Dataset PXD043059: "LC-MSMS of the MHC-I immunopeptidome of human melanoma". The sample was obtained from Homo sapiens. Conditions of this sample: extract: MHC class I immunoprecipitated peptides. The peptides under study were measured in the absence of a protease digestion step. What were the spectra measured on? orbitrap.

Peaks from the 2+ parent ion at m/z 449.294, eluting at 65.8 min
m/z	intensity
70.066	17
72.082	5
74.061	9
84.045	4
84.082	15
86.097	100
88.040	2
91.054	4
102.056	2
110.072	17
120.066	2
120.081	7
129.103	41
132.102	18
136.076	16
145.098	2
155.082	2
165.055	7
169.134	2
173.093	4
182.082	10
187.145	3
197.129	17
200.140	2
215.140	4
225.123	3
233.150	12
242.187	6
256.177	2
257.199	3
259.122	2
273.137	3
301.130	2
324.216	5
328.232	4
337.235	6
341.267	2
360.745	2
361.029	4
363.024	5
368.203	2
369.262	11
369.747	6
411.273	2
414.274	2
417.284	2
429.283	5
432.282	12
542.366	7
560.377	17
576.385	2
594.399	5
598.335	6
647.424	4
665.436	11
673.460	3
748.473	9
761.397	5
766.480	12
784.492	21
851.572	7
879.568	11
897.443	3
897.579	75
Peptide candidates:
1) [-17.0265]-QLLKKATL [confident, 99%]
Modified residues: cyclisation to pyroglutamate on the N-terminus; Formula: C42H76N10O11; Intensity explained: 62%; Bonds covered: 6 of 7; Protein: Centrosomal protein kizuna (KIZ, Q2M2Z5); Position in protein: 565-572; Organism: Homo sapiens; Precursor neutral mass: 896.573 Da; Order not fixed by the main ion series: Q1-L2
Interpreted peaks: 74.061 (immonium T), 84.045 (a1), 84.082 (immonium K-NH3), 86.097 (immonium L/I), 132.102 (y1), 145.098 (int. AT-CO), 155.082 (int. AT-H2O), 173.093 (int. AT), 197.129 (a2), 200.140 (int. KA), 215.140 (y2-H2O), 225.123 (b2), 233.150 (y2), 242.187 (int. LK), 257.199 (int. KK), 324.216 (b6-H2O²⁺), 328.232 (y6-H2O²⁺), 337.235 (y6²⁺), 414.274 (y4-H2O), 429.283 (int. KKAT), 432.282 (y4), 542.366 (y5-H2O), 560.377 (y5), 576.385 (b5-H2O), 594.399 (b5), 647.424 (b6-H2O), 665.436 (b6), 673.460 (y6), 748.473 (b7-H2O), 766.480 (b7), 897.579 (precursor)